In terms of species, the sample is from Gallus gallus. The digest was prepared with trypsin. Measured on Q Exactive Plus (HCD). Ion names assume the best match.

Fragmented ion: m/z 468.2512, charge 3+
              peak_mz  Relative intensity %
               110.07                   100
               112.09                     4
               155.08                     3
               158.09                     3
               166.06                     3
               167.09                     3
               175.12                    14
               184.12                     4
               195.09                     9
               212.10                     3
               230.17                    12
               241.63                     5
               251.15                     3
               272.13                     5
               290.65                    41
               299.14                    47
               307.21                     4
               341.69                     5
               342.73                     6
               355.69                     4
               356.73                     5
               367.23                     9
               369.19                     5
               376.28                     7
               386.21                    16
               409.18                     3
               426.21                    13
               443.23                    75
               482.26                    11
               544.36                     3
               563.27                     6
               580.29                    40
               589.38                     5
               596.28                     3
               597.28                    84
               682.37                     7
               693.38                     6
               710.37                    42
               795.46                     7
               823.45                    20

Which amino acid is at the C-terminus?
R = arginine.

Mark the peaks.
110.07 [immonium H], 597.28 [b3], 443.23 [y4], 299.14 [b3(2+)], 710.37 [b4], 290.65 [y5(2+)], 580.29 [y5], 823.45 [b5], 386.21 [y3], 175.12 [y1], 426.21 [y4-NH3], 230.17 [intact tag], 482.26 [b2], 367.23 [b1], 195.09 [int. HG], 795.46 [a5], 682.37 [a4], 693.38 [y6], 563.27 [y5-NH3], 369.19 [y3-NH3], 241.63 [b2(2+)], 272.13 [y2-NH3], 355.69 [b4(2+)], 112.09 [immonium R-NH3], 184.12 [b1(2+)], 167.09 [int. HG-CO], 155.08 [int. GP], 158.09 [y1-NH3], 251.15 [int. LH], 212.10 [int. PN]

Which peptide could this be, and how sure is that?
(+229.16)-HDDLLHGPNR, 99%

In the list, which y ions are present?
y1, y3, y4, y5 and y6.

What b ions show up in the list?
b1, b2, b3, b4 and b5.

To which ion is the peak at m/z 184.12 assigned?
Peak m/z 184.12 -> b1(2+): the first residue (H), charge 2+.